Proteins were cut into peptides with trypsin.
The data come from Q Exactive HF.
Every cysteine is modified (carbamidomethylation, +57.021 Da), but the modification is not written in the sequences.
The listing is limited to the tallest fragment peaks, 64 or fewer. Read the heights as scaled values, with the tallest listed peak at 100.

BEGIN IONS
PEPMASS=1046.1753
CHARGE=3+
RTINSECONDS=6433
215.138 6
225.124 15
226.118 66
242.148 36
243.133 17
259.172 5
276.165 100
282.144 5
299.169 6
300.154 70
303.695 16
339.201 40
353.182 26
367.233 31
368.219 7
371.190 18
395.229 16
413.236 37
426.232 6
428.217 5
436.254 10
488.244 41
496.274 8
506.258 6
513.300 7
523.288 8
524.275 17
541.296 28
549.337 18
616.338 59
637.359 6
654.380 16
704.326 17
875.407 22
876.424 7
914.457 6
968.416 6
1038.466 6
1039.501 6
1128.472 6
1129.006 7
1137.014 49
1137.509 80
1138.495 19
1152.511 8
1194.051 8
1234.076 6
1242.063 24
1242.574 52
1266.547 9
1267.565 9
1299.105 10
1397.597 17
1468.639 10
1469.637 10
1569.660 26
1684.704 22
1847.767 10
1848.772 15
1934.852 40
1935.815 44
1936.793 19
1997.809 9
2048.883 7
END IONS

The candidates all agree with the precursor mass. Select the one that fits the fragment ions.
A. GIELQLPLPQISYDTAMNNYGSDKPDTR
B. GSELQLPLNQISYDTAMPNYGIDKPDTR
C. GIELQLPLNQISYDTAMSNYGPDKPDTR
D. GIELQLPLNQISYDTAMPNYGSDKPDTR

The answer is GIELQLPLPQISYDTAMNNYGSDKPDTR, option A. Matching b and y ions: 17 for A, 3 for B, 9 for C and 12 for D.

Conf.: 99%
Peak assignments: 215.14 is int IE-CO, 225.12 is int IE-H2O, 226.12 is int PQ, 242.15 is int LQ, 243.13 is int IE, 276.17 is y2, 282.14 is b3-H2O, 300.15 is b3, 339.20 is int QLP, 353.18 is int ELQ-H2O, 371.19 is int ELQ, 395.23 is b4-H2O, 413.24 is b4, 426.23 is int PQIS, 436.25 is int PLPQ, 488.24 is y4, 513.30 is a5, 523.29 is b5-H2O, 524.28 is b5-NH3, 541.30 is b5, 549.34 is int PLPQI, 616.34 is y5, 637.36 is b6-NH3, 654.38 is b6, 875.41 is y8, 1038.47 is y9, 1128.47 is y20-NH3^2, 1137.01 is y20^2, 1137.51 is y20^2+i, 1152.51 is y10, 1242.06 is y22^2, 1242.57 is y22^2+i, 1266.55 is y11, 1397.60 is y12, 1468.64 is y13, 1469.64 is y13+i, 1569.66 is y14, 1684.70 is y15, 1847.77 is y16, 1848.77 is y16+i